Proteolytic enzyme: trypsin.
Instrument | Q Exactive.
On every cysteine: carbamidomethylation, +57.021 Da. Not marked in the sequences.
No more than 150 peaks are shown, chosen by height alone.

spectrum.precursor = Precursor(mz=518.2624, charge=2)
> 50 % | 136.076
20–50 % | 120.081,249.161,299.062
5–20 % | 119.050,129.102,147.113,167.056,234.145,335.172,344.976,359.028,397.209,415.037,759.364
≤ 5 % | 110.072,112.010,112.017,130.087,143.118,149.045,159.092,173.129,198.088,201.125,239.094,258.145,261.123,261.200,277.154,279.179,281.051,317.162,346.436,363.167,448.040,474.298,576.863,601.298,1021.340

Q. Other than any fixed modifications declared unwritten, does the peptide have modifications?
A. No modifications to list.

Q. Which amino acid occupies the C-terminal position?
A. Lysine, written K.

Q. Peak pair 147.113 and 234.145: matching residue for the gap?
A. With a residue mass of 87.032, serine (S) matches the gap of 87.032.

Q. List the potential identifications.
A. {"YLGTGFYSK": "almost certain, 99%"}

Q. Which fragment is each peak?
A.
120.08,F immonium
129.10,y1-H2O
130.09,y1-NH3
136.08,Y immonium
147.11,y1
234.15,y2
249.16,a2
277.15,b2
363.17,internal GTGF
397.21,y3
601.30,y5
759.36,y7

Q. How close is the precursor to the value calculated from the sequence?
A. The error is +2.8 ppm relative to the theoretical m/z of 518.2609.

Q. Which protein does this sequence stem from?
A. Putative RNA methyltransferase (TPE_1879, S6A0T3, Treponema pedis), residues 53 to 61.

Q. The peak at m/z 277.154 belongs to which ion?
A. For m/z 277.154, the assignment is b2: the first 2 residues (YL), charge 1+.